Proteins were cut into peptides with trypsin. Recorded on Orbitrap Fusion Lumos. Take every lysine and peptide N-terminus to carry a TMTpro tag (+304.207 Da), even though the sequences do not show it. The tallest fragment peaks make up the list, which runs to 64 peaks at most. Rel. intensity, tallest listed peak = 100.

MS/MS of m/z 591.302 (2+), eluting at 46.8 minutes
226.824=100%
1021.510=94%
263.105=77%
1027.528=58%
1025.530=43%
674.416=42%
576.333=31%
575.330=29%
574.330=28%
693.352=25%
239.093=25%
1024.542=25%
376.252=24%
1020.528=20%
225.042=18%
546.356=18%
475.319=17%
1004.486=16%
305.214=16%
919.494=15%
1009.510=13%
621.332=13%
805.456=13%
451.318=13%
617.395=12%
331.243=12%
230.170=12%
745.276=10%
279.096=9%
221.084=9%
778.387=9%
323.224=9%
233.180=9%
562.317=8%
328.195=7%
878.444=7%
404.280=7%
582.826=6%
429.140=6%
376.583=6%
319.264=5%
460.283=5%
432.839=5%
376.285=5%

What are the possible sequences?
AVAAGMNPM[+15.9949] (90%) / AVAAGMNP[+15.9949]M (10%)
The doubt is over which residue is modified.

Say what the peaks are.
263.105 is y2 | 674.416 is b5 | 376.252 is b1 | 546.356 is b3 | 475.319 is b2 | 305.214 is tag ion | 919.494 is b7 | 805.456 is b6 | 617.395 is b4

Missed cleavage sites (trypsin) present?
No, none.

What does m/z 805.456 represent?
The ion b6 gives the peak at m/z 805.456; it corresponds to the first 6 residues (AVAAGM), charge 1+.

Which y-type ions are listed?
y2.

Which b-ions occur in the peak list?
b1, b2, b3, b4, b5, b6 and b7.